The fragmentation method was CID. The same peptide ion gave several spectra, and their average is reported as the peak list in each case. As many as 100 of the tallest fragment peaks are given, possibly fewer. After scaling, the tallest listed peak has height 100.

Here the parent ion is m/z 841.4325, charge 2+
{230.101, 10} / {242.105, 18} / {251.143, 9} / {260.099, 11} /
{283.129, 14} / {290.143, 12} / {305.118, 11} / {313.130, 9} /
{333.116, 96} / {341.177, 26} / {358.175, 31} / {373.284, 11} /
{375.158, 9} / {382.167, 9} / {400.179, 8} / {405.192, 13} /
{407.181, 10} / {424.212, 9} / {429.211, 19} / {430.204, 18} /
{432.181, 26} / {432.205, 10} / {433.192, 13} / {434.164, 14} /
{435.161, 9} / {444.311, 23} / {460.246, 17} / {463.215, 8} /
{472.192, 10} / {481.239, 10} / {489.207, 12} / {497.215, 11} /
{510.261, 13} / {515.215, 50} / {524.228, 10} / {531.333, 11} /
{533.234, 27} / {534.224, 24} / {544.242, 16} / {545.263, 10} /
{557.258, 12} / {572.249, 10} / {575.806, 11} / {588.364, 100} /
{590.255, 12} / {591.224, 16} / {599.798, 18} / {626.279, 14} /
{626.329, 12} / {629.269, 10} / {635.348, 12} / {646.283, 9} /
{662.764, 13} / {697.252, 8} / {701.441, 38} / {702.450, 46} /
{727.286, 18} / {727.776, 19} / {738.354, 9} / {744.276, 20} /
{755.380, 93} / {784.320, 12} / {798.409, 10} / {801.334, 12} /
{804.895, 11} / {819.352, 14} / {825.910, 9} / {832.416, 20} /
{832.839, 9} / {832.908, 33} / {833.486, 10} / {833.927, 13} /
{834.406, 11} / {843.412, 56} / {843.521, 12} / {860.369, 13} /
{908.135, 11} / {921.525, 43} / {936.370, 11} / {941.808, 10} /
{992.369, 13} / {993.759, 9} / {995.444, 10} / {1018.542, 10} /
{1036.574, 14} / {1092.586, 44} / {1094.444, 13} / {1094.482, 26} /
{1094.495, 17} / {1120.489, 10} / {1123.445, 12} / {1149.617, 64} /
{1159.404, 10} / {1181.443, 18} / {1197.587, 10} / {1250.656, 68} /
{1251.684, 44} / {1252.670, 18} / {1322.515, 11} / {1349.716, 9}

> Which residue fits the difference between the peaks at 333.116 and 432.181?
A residue mass of 99.068, that of valine (V), matches the observed gap of 99.065.

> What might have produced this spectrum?
* TAC[Carbamidomethyl]VTGGNGYIGSALIK (99%)

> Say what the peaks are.
ion	m/z
y3	373.284
y4	444.311
y5	531.333
y6	588.364
y7	701.441
y9	921.525
y11	1092.586
y12	1149.617
y13	1250.656
y14	1349.716
y15(2+)	755.380
b3	333.116
b4	432.181
b5	533.234
b6	590.255
b11	1094.495
y10-NH3	1018.542
b5-H2O	515.215
b6-H2O	572.249
b7-H2O	629.269
b8-NH3	744.276
a3	305.118
precursor-H2O(2+)	832.416
precursor-NH3(2+)	832.908
int C[Carbamidomethyl]V	260.099

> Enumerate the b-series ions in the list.
b3, b4, b5, b6 and b11.

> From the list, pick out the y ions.
y3, y4, y5, y6, y7, y9, y11, y12, y13, y14 and y15.